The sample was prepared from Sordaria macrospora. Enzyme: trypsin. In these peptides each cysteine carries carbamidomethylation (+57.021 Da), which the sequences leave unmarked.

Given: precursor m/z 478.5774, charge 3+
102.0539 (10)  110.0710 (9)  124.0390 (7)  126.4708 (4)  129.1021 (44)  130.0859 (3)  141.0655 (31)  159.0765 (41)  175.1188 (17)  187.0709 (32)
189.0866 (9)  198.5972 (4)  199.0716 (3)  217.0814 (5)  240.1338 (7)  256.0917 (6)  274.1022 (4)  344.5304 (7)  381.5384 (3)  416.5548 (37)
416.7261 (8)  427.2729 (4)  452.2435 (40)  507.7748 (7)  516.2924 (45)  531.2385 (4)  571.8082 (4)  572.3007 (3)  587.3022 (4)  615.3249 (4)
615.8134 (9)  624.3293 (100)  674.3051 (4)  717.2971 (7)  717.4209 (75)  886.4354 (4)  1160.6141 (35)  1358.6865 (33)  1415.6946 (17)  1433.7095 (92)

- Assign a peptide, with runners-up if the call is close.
  1) GESEKADLCLRR [99%]

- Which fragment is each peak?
  102.0539 = immonium E; 159.0765 = a2; 175.1188 = y1; 187.0709 = b2; 189.0866 = int ES-CO; 199.0716 = int ES-H2O; 217.0814 = int ES; 256.0917 = b3-H2O; 274.1022 = b3; 416.5548 = y10 3+; 416.7261 = y6 2+; 427.2729 = y3-NH3; 452.2435 = y7 2+; 507.7748 = y8-NH3 2+; 516.2924 = y8 2+; 531.2385 = b5; 571.8082 = y9-H2O 2+; 572.3007 = y9-NH3 2+; 587.3022 = y4-NH3; 615.3249 = y10-H2O 2+; 615.8134 = y10-NH3 2+; 624.3293 = y10 2+; 717.2971 = b7; 717.4209 = y5; 1160.6141 = y9; 1358.6865 = y11-H2O; 1433.7095 = p